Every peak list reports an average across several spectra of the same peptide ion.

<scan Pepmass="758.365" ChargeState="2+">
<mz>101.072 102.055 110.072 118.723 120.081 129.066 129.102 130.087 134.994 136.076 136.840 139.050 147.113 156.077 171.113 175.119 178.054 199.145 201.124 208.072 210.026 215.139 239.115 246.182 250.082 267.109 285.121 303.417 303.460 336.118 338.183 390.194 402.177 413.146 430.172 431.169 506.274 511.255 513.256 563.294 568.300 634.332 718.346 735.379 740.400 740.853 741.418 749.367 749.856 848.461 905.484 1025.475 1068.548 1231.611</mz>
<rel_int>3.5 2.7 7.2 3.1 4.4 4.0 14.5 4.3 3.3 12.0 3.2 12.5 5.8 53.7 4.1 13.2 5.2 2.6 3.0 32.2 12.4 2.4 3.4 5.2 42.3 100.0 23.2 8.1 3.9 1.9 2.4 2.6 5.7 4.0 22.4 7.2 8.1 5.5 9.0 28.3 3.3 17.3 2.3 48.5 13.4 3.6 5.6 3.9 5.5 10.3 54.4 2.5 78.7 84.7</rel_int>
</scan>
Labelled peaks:
101.072 imm Q
129.066 a1
136.076 imm Y
171.113 int. GI
175.119 y1
215.139 int. IT
267.109 b2-18
285.121 b2
338.183 y2
430.172 b3-18
431.169 b3-18 iso1
506.274 y4
563.294 y5
634.332 y6
718.346 y7-17
735.379 y7
749.367 precursor-18^2
749.856 precursor-17^2
848.461 y8
905.484 y9
1068.548 y10
1231.611 y11
Potential peptides:
1. (ac)-NQYYGITAGPAYR, 0.99
Calculated monoisotopic mass: 1514.7154 Da; Matched intensity: 65%; Protein: Outer membrane protein X (ompX, P0A917); Protein positions: 83-95; Organism: Escherichia coli

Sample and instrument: Sampled organism(s): Escherichia coli. Fragmentation = HCD.